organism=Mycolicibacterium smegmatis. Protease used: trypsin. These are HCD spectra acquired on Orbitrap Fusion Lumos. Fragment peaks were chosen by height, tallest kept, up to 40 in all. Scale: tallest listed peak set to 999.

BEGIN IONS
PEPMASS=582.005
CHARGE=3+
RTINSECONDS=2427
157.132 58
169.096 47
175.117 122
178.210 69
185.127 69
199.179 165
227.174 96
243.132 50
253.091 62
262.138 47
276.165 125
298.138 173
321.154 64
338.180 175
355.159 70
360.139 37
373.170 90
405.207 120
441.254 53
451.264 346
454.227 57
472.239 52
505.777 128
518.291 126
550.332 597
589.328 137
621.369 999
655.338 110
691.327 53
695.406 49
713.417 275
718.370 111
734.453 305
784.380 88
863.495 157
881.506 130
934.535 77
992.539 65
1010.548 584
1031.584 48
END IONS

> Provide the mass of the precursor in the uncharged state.
(m/z − 1.00728) × 3 = 1742.993 Da.

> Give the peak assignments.
175.117: y1
338.180: y2
451.264: y3
550.332: y4
621.369: y5
734.453: y6
863.495: y7
934.535: y8
1031.584: y9
227.174: b2
713.417: b7
881.506: b9
441.254: b9++
1010.548: b10
505.777: b10++
321.154: y2-NH3
695.406: b7-H2O
992.539: b10-H2O
589.328: b12-NH3++
199.179: a2
157.132: int(IA-CO)
169.096: int(AP)
185.127: int(IA)
243.132: int(IE)
298.138: int(PAE)

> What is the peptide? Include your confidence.
LIEKGTAPAEIAVLYR
Confidence: 0.99
Could also be: none

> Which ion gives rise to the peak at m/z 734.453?
mz=734.453; ion=y6; description=the last 6 residues (IAVLYR), charge 1+